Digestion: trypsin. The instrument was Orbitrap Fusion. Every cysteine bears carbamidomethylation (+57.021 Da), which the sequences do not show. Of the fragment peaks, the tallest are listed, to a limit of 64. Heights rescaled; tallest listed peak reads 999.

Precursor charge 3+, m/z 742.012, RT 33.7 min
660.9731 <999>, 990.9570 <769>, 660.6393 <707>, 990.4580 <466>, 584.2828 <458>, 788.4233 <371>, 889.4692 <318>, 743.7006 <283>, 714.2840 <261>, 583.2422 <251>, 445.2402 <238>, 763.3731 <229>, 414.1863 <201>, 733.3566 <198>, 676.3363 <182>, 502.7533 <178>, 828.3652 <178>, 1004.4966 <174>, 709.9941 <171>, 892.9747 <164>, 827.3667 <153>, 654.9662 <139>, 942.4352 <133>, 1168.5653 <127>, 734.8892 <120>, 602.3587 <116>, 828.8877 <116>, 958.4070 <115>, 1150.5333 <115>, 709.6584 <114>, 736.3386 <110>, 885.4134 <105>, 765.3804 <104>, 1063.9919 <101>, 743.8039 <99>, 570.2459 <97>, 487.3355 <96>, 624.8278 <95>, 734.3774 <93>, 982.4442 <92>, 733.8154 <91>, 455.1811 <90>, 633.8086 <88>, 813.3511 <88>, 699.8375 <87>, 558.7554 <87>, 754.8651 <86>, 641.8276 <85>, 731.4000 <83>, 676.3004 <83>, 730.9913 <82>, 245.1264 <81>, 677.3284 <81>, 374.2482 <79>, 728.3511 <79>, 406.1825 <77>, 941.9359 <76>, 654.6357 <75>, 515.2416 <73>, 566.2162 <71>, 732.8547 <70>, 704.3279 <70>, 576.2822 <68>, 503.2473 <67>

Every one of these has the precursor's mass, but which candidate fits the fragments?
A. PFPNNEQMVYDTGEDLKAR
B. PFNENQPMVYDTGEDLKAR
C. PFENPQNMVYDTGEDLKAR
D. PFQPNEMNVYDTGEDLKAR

Result: A, PFPNNEQMVYDTGEDLKAR. Totals of matched b and y ions: 18 for A, 16 for B, 16 for C and 15 for D.

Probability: 0.99
Identified fragments:
- y17^3 isotope, 660.9731
- y17^2 isotope, 990.9570
- y17^3, 660.6393
- y17^2, 990.4580
- y10^2, 584.2828
- y7, 788.4233
- y8, 889.4692
- internal PNNEQM, 714.2840
- internal PNNEQ, 583.2422
- y8^2, 445.2402
- y13^2, 763.3731
- y9^2, 502.7533
- y9, 1004.4966
- y18^3 isotope, 709.9941
- b7, 827.3667
- y16^2 isotope, 942.4352
- y5, 602.3587
- b8, 958.4070
- y10-NH3, 1150.5333
- y18^3, 709.6584
- parent-NH3^3, 736.3386
- y18^2, 1063.9919
- y4, 487.3355
- y11^2, 633.8086
- y13-NH3^2, 754.8651
- y6, 731.4000
- b2, 245.1264
- y3, 374.2482
- y16^2, 941.9359